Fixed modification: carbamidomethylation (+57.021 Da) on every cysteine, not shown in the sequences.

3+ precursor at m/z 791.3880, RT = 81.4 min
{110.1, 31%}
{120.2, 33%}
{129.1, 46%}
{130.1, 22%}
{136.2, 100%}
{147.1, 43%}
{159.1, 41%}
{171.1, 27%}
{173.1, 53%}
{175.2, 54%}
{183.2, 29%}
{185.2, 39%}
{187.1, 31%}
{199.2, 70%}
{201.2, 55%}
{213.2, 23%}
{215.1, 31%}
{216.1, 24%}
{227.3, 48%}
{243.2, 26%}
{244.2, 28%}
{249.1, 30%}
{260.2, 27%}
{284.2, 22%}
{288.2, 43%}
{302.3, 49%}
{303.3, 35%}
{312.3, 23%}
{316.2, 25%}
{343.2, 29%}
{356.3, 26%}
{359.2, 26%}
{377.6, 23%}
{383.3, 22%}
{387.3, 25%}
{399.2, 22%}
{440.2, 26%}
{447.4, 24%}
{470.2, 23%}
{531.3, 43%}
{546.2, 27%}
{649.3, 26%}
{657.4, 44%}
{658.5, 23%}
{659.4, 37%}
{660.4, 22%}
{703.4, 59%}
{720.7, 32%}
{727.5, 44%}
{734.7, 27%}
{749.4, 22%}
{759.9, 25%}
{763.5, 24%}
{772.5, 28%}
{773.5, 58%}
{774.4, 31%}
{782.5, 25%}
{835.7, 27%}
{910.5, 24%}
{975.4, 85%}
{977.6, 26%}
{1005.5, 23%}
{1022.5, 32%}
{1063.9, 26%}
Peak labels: Y immonium = 136.2; y1 = 175.2; a2 = 199.2; b2 = 227.3; y2 = 288.2; b3 = 356.3; y3-H2O = 399.2; b7++ = 447.4; y4 = 531.3; y6 = 703.4; y7-H2O = 772.5; b14++ = 835.7; y9 = 975.4; b8-NH3 = 1005.5; b8 = 1022.5
Hits:
1) ILELYM(ox)NEVYLGQSGDNEIR - 90%
Chemical formula: C103H162N26O36S | Precursor mass error: +2.4 ppm | Share of listed intensity explained: 31% | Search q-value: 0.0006 | Observed mass: 2371.142 Da | Residues the ladder does not order: L4-N7, V9-L11, G12-S14, G15-D16, N17-E18

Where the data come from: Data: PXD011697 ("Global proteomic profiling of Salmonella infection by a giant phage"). The material is from Salmonella phage SPN3US. Sample conditions: material: cells; medium: M9CA medium with glucose. Protein digestion was performed with trypsin. The measurements were made on Orbitrap Fusion Lumos. Fragments were measured at unit resolution, so match them within 0.5 m/z.